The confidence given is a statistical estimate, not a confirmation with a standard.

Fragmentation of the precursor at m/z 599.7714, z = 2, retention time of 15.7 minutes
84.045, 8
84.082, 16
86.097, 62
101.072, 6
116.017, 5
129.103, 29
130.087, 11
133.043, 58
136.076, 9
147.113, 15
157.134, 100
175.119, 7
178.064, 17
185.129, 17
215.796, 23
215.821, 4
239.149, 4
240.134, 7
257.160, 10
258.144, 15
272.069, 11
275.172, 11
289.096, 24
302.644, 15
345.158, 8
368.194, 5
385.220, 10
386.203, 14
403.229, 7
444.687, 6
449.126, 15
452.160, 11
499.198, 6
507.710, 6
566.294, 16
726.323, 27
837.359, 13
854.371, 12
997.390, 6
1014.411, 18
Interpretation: AIC[Carbamidomethyl]QC[Carbamidomethyl]YQQK
Estimated confidence: almost certain, 99%
Alternative assignments: none found
PTMs: carbamidomethylation on C3 and carbamidomethylation on C5
Formula: C49H79N15O16S2
Calculated mass: 1197.5271 Da
Mass error: +1.0 ppm
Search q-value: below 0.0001
From protein: Annexin (EmuJ_000330300, A0A068XXM5)
Location: 365-373
Protein's organism: Echinococcus multilocularis
Stretches of unproven order: A1-I2
Peak labels:
84.045 → immonium Q-NH3
84.082 → immonium K-NH3
86.097 → immonium L/I
101.072 → immonium Q
129.103 → y1-H2O
130.087 → y1-NH3
133.043 → immonium C(cam)
136.076 → immonium Y
147.113 → y1
157.134 → a2
185.129 → b2
257.160 → y2-H2O
258.144 → y2-NH3
275.172 → y2
289.096 → internal C[Carbamidomethyl]Q
345.158 → b3
385.220 → y3-H2O
386.203 → y3-NH3
403.229 → y3
449.126 → internal C[Carbamidomethyl]QC[Carbamidomethyl]
452.160 → internal QC[Carbamidomethyl]Y
499.198 → y7-NH3^2+
507.710 → y7^2+
566.294 → y4
726.323 → y5
837.359 → y6-NH3
997.390 → y7-NH3
1014.411 → y7

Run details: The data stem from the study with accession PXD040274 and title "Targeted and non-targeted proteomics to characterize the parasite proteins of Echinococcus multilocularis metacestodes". The origin of the sample is Echinococcus multilocularis. The sample: material: metacestode vesicle tissue; method: nanoLC C18, Q Exactive, data-dependent label-free. Proteins were proteolysed with trypsin. Fragmentation by HCD.